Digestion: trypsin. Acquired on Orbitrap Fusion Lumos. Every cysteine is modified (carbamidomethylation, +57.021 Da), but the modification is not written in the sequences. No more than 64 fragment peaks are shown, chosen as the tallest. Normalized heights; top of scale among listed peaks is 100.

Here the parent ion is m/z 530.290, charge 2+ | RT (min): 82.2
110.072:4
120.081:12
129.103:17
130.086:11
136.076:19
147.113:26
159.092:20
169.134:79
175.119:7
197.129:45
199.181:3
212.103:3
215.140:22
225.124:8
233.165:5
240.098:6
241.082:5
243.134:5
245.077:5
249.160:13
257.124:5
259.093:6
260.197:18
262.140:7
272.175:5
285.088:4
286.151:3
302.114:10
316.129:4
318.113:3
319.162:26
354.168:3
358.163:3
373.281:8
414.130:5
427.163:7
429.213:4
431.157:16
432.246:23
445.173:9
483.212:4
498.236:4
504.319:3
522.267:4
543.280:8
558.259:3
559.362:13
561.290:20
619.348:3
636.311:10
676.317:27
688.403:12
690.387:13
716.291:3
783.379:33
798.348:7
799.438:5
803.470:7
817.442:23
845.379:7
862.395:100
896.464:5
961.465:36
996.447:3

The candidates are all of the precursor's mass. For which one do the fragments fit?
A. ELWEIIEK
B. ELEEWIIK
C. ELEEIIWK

B. A count of matched b and y ions gives 5 for A, 7 for B and 5 for C.

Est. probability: 99%
Explained peaks: 147.113 = y1 +K | 260.197 = y2 +I | 373.281 = y3 +I | 559.362 = y4 +W | 688.403 = y5 +E | 817.442 = y6 +E | 243.134 = b2 +EL | 129.103 = y1-H2O | 130.086 = y1-NH3 | 799.438 = y6-H2O | 225.124 = b2-H2O | 354.168 = b3-H2O | 483.212 = b4-H2O | 215.140 = a2 | 427.163 = int EEW-H2O | 429.213 = int EWI | 445.173 = int EEW | 558.259 = int LEEW | 159.092 = W immonium
Another precursor seems to contribute: YLFNAFER, charge 2, m/z 530.27; its peaks: 175.119 = y1 | 522.267 = y4 | 636.311 = y5 | 783.379 = y6 | 896.464 = y7